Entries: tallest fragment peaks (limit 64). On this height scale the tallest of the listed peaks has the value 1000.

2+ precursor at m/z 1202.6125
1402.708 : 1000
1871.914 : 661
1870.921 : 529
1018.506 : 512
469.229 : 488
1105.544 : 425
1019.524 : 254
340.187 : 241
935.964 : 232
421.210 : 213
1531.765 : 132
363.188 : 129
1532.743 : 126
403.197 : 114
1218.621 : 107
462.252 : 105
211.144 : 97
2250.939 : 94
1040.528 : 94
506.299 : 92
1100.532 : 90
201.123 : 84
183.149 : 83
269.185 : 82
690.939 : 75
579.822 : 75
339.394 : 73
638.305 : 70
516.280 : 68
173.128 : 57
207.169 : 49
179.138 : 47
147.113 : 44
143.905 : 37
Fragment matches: y1 = 147.113 | a2 = 173.128 | LP-CO internal = 183.149 | b2 = 201.123 | LP internal = 211.144 | PLE internal = 340.187 | y3 = 363.188 | b4-H2O = 403.197 | b4 = 421.210 | y4 = 462.252 | PLEE internal = 469.229 | b5-H2O = 516.280 | y18++ = 935.964 | y10 = 1018.506 | y11 = 1105.544 | y12 = 1218.621 | y14 = 1402.708 | y15 = 1531.765 | y18 = 1870.921 | y18 iso1 = 1871.914
Rank 1: SLYGLPLEEPSLSPASATEVSEK
Assignment confidence: confident
Mods: none | Matched intensity: 81% | Backbone bonds with an ion: 11 of 22 | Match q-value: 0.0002 | From protein: Helicase (hrpB, Q6MIP3) | Protein positions: 634-656 | Species: Bdellovibrio bacteriovorus | Observed mass: 2403.210 Da

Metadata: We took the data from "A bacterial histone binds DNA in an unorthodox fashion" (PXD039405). Recorded for this sample: organism: Bdellovibrio bacteriovorus; material: cells; extract: whole cell extract; method: Q Exactive, HCD, 120 min gradient. The protein sample was treated with trypsin for digestion. Fragmentation was done with HCD.